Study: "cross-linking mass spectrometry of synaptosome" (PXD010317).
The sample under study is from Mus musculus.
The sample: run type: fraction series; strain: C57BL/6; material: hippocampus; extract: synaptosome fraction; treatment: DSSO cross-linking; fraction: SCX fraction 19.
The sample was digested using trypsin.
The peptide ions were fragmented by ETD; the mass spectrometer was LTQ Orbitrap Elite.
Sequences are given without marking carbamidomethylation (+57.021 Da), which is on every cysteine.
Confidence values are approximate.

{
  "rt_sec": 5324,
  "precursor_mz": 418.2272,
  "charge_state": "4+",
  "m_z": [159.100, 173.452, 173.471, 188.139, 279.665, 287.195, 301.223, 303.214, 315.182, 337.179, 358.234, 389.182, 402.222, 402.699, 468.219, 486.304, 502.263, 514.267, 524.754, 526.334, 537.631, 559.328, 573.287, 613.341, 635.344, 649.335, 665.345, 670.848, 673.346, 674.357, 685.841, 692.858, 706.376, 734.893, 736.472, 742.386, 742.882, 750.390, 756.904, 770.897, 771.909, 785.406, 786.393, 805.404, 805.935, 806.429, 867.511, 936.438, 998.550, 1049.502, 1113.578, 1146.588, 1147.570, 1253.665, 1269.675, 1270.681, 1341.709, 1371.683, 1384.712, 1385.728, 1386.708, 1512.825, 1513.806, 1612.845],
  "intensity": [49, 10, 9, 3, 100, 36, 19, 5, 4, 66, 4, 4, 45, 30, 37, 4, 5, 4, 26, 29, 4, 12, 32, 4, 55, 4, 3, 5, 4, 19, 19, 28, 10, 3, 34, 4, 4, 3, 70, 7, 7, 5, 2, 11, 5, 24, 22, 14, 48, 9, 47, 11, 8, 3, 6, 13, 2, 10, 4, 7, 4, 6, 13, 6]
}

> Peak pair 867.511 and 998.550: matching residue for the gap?
Spacing 131.039 -> methionine (M), residue mass 131.040.

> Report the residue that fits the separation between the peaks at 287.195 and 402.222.
The gap amounts to 115.027; the matching residue is aspartate (D) at residue mass 115.027.

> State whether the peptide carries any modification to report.
No, nothing to report.

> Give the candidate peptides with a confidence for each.
LGIQPIPMMDRDKR, secure

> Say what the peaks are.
[(279.67, "z4(2+)"), (756.90, "c13(2+)"), (337.18, "z5(2+)"), (635.34, "c11(2+)"), (159.10, "z1"), (998.55, "c9"), (1113.58, "c10"), (402.22, "z3"), (468.22, "z7(2+)"), (287.20, "z2"), (736.47, "c7"), (573.29, "z9(2+)"), (402.70, "z6(2+)"), (526.33, "c5"), (692.86, "c12(2+)"), (867.51, "c8"), (301.22, "c3"), (685.84, "z11(2+)"), (674.36, "z5+H"), (936.44, "z7+H"), (559.33, "z4+H"), (1371.68, "z11+H"), (770.90, "z13(2+)"), (1269.68, "c11"), (303.21, "y2"), (742.88, "z12(2+) iso1"), (514.27, "z13(3+)"), (742.39, "z12(2+)"), (673.35, "z5"), (1384.71, "c12"), (188.14, "c2")]

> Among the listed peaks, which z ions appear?
z1, z2, z3, z4, z5, z6, z7, z9, z11, z12 and z13.

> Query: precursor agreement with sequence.
Calc. m/z 418.2274, error -0.4 ppm.

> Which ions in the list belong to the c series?
c2, c3, c5, c7, c8, c9, c10, c11, c12 and c13.

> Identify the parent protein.
cAMP and cAMP-inhibited cGMP 3',5'-cyclic phosphodiesterase 10A (Pde10a, Q8CA95), residues 700 to 713 (not unique: other genes encoding it, 1).